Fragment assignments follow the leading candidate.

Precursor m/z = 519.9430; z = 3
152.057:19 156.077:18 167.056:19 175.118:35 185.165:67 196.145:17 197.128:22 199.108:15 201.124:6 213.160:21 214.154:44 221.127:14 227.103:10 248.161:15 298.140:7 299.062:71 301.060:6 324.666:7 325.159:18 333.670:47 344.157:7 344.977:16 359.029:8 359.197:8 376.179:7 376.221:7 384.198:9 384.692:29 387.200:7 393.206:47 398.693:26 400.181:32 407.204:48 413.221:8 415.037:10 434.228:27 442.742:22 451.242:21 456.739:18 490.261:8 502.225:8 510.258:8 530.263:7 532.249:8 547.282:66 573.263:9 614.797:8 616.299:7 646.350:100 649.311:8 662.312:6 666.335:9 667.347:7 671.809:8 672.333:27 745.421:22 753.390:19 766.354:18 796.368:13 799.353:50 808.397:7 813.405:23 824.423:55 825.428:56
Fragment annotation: y6 646.350 | y5 547.282 | b7(2+) 407.204 | b6(2+) 333.670 | b7-NH3(2+) 398.693 | b7 813.405 | y7 745.421 | b4 451.242 | b6-NH3(2+) 325.159 | b8(2+) 456.739 | y2 248.161 | b7-NH3 796.368 | b6 666.335 | y4 490.261 | b6-NH3 649.311 | y3-NH3 359.197 | y3 376.221 | int(NQT) 344.157 | b6-H2O(2+) 324.666 | y5-NH3 530.263
Match: KGQHTNFVVGNQTK
Probability correct: 0.99
Alternative assignments: none
Modifications: none
Formula: C67H108N22O21
Theoretical neutral mass: 1556.8059 Da
Mass error: +0.8 ppm
Matched intensity: 34%
Protein match: Helicase ATP-binding domain-containing protein (SPO1233, Q5LU25)
Taxon: Ruegeria pomeroyi
Observed mass: 1556.807 Da

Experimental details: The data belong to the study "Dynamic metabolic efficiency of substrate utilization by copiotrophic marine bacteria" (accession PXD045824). Species in the dataset: Alteromonas macleodii and Ruegeria pomeroyi DSS-3. Sample details: strain: DSS-3; material: cells; medium: acetate. The digest was prepared with trypsin. Spectrometer: Orbitrap Fusion.